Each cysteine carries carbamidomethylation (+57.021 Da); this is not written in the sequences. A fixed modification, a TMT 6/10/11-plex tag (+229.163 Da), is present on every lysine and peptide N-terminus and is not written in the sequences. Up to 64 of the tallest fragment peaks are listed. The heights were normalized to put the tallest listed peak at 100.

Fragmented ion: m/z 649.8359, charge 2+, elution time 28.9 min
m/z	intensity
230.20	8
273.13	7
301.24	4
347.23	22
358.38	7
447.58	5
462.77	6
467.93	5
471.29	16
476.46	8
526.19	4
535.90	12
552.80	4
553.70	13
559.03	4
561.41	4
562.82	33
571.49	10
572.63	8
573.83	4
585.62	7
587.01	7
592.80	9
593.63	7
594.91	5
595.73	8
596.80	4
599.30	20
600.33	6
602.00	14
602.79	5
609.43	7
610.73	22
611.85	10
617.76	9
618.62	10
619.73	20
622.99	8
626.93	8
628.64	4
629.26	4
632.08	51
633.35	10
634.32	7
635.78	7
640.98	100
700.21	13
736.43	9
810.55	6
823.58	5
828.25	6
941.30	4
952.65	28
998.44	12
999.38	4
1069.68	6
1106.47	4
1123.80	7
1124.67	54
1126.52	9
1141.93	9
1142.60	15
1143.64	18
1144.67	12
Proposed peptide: AGLQHSEGDR
Reliability: confident
Close rivals: none close
Modified residues: only the fixed ones
Mass error: -0.4 ppm
Cleavages seen: 8 of 9
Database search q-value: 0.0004
Fragment matches: 640.98 [parent-H2O 2+] | 1124.67 [b9] | 562.82 [b9 2+ or y5] | 952.65 [b7] | 347.23 [y3] | 599.30 [b4] | 471.29 [b3] | 700.21 [y6] | 998.44 [y9] | 571.49 [a4] | 736.43 [b5] | 358.38 [b2] | 600.33 [b4 isotope] | 828.25 [y7] | 823.58 [b6] | 1106.47 [b9-H2O] | 999.38 [y9 isotope] | 941.30 [y8] | 301.24 [b1]

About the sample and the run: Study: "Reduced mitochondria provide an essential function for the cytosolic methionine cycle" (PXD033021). Sample origin: Paratrimastix pyriformis. Sample details: material: cells; tmt channels: differential centrifugation subcellular fractions (LOPIT). Enzyme used for proteolysis: trypsin. Instrument and fragmentation method: Orbitrap Fusion, CID. Fragment masses are of low resolution, good to about 0.5 m/z.